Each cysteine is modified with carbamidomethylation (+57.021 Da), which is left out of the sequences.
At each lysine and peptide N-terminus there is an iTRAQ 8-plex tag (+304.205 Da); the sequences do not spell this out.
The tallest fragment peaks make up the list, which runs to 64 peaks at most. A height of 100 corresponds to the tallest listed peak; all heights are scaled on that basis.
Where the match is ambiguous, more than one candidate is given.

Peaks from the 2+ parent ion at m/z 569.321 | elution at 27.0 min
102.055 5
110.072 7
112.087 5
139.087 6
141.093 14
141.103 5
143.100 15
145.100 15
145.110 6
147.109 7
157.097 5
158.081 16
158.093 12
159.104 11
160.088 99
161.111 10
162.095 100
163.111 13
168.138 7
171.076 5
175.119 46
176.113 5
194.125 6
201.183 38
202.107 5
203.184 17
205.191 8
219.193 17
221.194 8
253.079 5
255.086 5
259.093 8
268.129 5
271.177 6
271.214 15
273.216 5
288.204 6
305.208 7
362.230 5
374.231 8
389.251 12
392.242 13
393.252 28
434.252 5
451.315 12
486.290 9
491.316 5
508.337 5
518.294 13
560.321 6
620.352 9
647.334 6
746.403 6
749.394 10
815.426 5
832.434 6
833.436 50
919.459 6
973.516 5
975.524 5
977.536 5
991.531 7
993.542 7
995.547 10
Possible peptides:
1. SVEETLR (high)
Monoisotopic mass: 1136.6344 Da; Bonds covered: 6 of 6; Neutral mass: 1136.627 Da; Stretches of unproven order: none
Marked peaks: 102.055 = imm E; 112.087 = imm R-NH3; 158.093 = y1-NH3; 175.119 = y1; 271.177 = y2-NH3; 288.204 = y2; 389.251 = y3; 392.242 = b1; 491.316 = b2; 518.294 = y4; 560.321 = p-H2O(2+); 620.352 = b3; 647.334 = y5; 746.403 = y6; 749.394 = b4; 832.434 = b5-H2O

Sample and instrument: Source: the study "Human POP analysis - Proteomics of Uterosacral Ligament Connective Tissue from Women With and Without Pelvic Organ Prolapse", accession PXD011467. Sample source (organism): Homo sapiens. Recorded for this sample: material: uterosacral ligament connective tissue. The proteins underwent trypsin digestion. What were the spectra measured on? Q Exactive.